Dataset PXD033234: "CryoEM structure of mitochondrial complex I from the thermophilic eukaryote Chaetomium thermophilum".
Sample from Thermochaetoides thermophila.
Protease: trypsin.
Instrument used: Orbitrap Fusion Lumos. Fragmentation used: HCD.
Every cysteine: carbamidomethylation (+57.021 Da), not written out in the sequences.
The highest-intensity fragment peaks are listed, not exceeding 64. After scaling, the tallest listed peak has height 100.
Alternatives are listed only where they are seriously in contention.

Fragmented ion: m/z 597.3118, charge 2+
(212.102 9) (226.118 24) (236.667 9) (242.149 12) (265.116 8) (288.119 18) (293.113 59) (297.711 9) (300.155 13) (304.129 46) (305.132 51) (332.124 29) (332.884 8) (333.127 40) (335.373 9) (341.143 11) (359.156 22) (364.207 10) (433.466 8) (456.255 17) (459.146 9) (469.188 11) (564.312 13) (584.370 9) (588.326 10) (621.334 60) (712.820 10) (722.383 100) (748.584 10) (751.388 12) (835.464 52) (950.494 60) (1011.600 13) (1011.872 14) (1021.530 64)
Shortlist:
1. ATADLTGFLER (confidence 99%)
Elemental formula: C52H84N14O18 | Calculated mass: 1192.6088 Da | Protein: 3-hydroxy-3-methylglutaryl coenzyme A reductase (CTHT_0055290, G0SBZ0) | Taxon: Chaetomium thermophilum | Residues the ladder does not order: A1-T2, F8-R11
Peak labels: 226.118 b3-H2O, 288.119 internal-TAD, 300.155 internal-ADL, 341.143 b4-H2O, 359.156 b4, 564.312 y4, 621.334 y5, 722.383 y6, 835.464 y7, 950.494 y8, 1021.530 y9